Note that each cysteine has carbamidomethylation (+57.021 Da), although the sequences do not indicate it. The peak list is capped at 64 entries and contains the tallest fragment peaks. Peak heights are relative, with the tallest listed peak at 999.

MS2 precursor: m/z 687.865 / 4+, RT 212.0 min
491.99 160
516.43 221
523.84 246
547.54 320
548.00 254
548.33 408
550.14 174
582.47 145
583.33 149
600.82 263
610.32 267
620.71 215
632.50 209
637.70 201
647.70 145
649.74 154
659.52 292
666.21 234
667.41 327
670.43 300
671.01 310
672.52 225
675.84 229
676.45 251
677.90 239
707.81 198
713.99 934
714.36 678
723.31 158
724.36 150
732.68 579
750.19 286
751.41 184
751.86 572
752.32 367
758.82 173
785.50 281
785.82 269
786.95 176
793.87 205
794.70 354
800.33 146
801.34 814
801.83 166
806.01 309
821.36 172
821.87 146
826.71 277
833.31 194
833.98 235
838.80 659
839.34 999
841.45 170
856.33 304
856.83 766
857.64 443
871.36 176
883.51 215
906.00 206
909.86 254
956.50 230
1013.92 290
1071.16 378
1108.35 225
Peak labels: y13²⁺ at 785.50, y15²⁺ at 856.83, y16²⁺ at 906.00, y17²⁺ at 956.50, y19³⁺ at 713.99, y22³⁺ at 838.80, b5 at 610.32, b6 at 723.31, y14²⁺ or b15²⁺ at 821.36
Possible identities:
* SFDFILNTVAAPHNLDDFTTLLKR (confidence 99%)
Molecular formula: C126H194N32O37
Protein's organism: Escherichia coli
Neutral mass: 2747.431 Da

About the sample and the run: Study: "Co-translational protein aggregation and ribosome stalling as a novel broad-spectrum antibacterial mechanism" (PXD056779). Taxonomy: Escherichia coli. Sample details: material: cells. Digestion enzyme: trypsin. Spectra were acquired on LTQ Orbitrap Elite. The fragment scans are low resolution (about ±0.5 m/z).